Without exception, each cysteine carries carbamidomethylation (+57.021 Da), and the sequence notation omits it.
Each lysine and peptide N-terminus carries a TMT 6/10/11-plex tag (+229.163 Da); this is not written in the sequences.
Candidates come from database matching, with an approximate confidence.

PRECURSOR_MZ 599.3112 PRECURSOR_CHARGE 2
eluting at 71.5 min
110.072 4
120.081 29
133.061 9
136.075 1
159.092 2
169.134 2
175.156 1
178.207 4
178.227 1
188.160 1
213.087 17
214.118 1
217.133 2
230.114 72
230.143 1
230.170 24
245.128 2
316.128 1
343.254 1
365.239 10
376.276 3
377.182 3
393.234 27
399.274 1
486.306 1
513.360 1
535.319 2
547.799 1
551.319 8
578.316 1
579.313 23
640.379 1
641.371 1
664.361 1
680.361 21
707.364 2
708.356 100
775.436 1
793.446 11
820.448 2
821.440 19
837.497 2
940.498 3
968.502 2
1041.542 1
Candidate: YWEIFPN
Conf.: 98%
Mods: only the fixed ones; Calculated mass: 1196.6069 Da; Mass error: +0.8 ppm; Share of listed intensity explained: 90%; Bonds covered: 6 of 6; Species: Mus musculus
Ions assigned:
  120.081 imm F
  133.061 y1+
  136.075 imm Y
  159.092 imm W
  213.087 y2-NH3+
  217.133 int FP-CO
  230.114 y2+
  230.170 tag ion
  245.128 int FP
  316.128 int WE
  365.239 a1+
  377.182 y3+
  393.234 b1+
  551.319 a2+
  579.313 b2+
  680.361 a3+
  708.356 b3+
  793.446 a4+
  821.440 b4+
  968.502 b5+

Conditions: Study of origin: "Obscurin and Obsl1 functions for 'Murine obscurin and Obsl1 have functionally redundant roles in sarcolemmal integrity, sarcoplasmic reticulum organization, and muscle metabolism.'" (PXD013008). Taxon: Mus musculus. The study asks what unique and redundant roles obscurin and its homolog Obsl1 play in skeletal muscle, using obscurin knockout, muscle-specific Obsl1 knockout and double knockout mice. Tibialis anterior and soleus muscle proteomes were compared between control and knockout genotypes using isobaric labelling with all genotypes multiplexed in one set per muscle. Experimental condition: run type: fraction series; material: soleus muscle. Enzyme used for proteolysis: trypsin. Instrument: LTQ Orbitrap Elite, HCD.